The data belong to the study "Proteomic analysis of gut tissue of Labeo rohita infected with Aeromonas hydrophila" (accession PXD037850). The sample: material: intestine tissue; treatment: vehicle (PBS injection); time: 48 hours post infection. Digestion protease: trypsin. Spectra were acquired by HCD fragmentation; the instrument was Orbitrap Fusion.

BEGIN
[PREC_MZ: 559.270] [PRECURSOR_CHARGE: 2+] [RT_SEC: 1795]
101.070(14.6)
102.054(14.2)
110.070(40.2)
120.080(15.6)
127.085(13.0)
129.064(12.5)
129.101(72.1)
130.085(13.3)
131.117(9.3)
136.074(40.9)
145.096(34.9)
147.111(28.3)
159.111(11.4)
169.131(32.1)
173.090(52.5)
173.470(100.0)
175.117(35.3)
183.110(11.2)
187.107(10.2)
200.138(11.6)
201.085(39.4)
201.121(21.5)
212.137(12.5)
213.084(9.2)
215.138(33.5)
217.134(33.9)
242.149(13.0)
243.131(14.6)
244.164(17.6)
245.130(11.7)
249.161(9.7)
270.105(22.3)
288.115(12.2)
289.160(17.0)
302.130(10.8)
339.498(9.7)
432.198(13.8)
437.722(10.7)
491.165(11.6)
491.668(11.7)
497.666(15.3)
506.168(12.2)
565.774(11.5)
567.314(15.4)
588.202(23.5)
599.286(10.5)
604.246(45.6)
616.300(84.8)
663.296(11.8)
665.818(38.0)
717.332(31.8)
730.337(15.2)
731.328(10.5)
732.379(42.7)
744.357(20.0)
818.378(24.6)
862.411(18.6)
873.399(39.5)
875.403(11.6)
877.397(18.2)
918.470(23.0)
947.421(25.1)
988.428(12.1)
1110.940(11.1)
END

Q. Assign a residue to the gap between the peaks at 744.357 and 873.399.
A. It works out to 129.042, which fits glutamate (E) (residue mass 129.043).

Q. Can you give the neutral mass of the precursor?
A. That works out to 1116.525 Da: (m/z − 1.00728) × 2.

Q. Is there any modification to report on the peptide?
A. No modifications to list.

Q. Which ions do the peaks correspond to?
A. 175.117 [y1 +R], 289.160 [y2 +N], 616.300 [y5 +PTE], 744.357 [y6 +Q], 873.399 [y7 +E], 245.130 [b2 +LM], 599.286 [b5 +EQP], 217.134 [a2], 101.070 [imm(Q)], 102.054 [imm(E)]

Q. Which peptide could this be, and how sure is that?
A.
#1 LMEQPTENR: 0.99
Probable co-eluting peptide: TAETLGDC[Carbamidomethyl]PR (2+), giving 173.090 [b2], 302.130 [b3], 432.198 [y3], 604.246 [y5], 717.332 [y6], 818.378 [y7], 947.421 [y8]